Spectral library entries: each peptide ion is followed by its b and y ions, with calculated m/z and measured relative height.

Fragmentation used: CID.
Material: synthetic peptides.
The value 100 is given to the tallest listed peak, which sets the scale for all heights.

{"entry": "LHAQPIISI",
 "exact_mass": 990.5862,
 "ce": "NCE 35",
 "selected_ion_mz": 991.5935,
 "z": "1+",
 "peakList": [[322.187,6,"b3"],[332.218,1,"y3"],[450.246,34,"b4"],[542.355,28,"y5"],[547.299,4,"b5"],[660.383,32,"b6"],[670.413,8,"y6"],[741.451,4,"y7"],[773.467,100,"b7"],[860.499,65,"b8"],[878.509,8,"y8"]]}

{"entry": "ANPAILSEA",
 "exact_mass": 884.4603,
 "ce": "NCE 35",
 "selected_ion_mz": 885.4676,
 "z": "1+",
 "peakList": [[354.177,2,"b4"],[467.261,16,"b5"],[532.298,3,"y5"],[580.345,28,"b6"],[667.377,20,"b7"],[700.388,27,"y7"],[796.420,100,"b8"],[814.430,2,"y8"]]}

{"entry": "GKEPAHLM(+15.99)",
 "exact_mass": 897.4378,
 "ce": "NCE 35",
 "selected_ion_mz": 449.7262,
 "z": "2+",
 "peakList": [[166.053,13,"y1"],[186.124,31,"b2"],[279.137,10,"y2"],[292.647,6,"y5++"],[310.661,2,"b6++"],[315.166,31,"b3"],[357.168,5,"y6++"],[367.203,9,"b7++"],[412.219,14,"b4"],[416.196,21,"y3"],[421.215,24,"y7++"],[483.256,4,"b5"],[487.233,5,"y4"],[584.286,100,"y5"],[620.315,11,"b6"],[713.329,60,"y6"],[733.399,15,"b7"]]}

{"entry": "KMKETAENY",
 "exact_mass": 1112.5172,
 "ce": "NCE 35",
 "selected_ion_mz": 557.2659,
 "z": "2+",
 "peakList": [[182.081,10,"y1"],[260.143,9,"b2"],[296.124,10,"y2"],[309.668,3,"b5++"],[345.186,6,"b6++"],[388.238,2,"b3"],[409.707,7,"b7++"],[425.167,3,"y3"],[427.698,3,"y7++"],[466.729,100,"b8++"],[493.218,4,"y8++"],[496.204,8,"y4"],[517.280,32,"b4"],[597.251,6,"y5"],[618.328,11,"b5"],[689.365,16,"b6"],[726.294,3,"y6"],[818.408,33,"b7"],[854.389,7,"y7"],[932.451,7,"b8"],[985.430,22,"y8"]]}

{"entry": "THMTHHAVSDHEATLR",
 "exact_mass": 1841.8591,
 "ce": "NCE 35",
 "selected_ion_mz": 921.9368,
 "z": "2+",
 "peakList": [[370.154,8,"b3"],[389.251,1,"y3"],[460.288,12,"y4"],[471.202,4,"b4"],[589.330,5,"y5"],[608.261,11,"b5"],[618.310,4,"y11++"],[686.839,6,"y12++"],[726.389,100,"y6"],[727.815,32,"b13++"],[737.363,16,"y13++"],[745.320,16,"b6"],[778.339,2,"b14++"],[802.884,37,"y14++"],[816.357,17,"b7"],[834.881,5,"b15++"],[841.416,9,"y7"],[871.413,10,"y15++"],[915.425,3,"b8"],[928.448,13,"y8"],[1002.457,3,"b9"],[1027.517,34,"y9"],[1098.554,48,"y10"],[1117.484,56,"b10"],[1235.613,56,"y11"],[1254.543,3,"b11"],[1372.672,19,"y12"],[1383.586,10,"b12"],[1454.623,3,"b13"],[1473.719,11,"y13"],[1604.760,2,"y14"],[1668.755,6,"b15"]]}

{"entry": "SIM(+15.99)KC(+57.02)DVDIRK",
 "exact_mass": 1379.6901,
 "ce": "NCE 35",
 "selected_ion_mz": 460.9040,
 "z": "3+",
 "peakList": [[201.123,11,"b2"],[208.653,8,"y3++"],[266.166,5,"y4++"],[303.214,4,"y2"],[315.700,59,"y5++"],[348.159,3,"b3"],[373.214,4,"y6++"],[376.159,7,"b6++"],[416.298,29,"y3"],[425.694,3,"b7++"],[453.229,3,"y7++"],[483.207,4,"b8++"],[517.277,12,"y8++"],[531.325,44,"y4"],[590.794,100,"y9++"],[617.800,11,"b10++"],[630.393,5,"y5"],[647.336,3,"y10++"],[745.420,3,"y6"],[751.311,29,"b6"],[850.380,1,"b7"],[905.451,4,"y7"],[965.407,3,"b8"]]}

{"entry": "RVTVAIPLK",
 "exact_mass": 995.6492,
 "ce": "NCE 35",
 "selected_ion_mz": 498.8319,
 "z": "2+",
 "peakList": [[147.113,4,"y1"],[260.197,3,"y2"],[320.723,1,"y6++"],[357.250,55,"y3"],[369.237,9,"b7++"],[456.293,2,"b4"],[470.334,6,"y4"],[527.330,11,"b5"],[541.371,1,"y5"],[640.414,100,"b6"],[741.487,1,"y7"],[840.555,1,"y8"],[850.551,27,"b8"]]}

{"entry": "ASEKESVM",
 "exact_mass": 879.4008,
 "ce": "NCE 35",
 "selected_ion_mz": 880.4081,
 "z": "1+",
 "peakList": [[416.214,4,"b4"],[545.257,14,"b5"],[593.296,4,"y5"],[632.289,11,"b6"],[722.339,3,"y6"],[731.357,100,"b7"]]}

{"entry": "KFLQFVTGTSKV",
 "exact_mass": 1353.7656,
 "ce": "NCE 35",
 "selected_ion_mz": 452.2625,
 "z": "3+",
 "peakList": [[246.181,3,"y2"],[259.160,2,"b4++"],[296.669,24,"y6++"],[333.213,12,"y3"],[346.203,3,"y7++"],[382.229,100,"b6++"],[389.255,5,"b3"],[419.737,3,"y8++"],[432.753,55,"b7++"],[434.261,24,"y4"],[461.263,7,"b8++"],[483.766,1,"y9++"],[491.282,38,"y5"],[511.787,8,"b9++"],[517.313,9,"b4"],[555.303,3,"b10++"],[592.330,74,"y6"],[613.843,1,"y11++"],[619.351,95,"b11++"],[664.382,41,"b5"],[691.398,2,"y7"],[763.450,25,"b6"],[864.498,3,"b7"]]}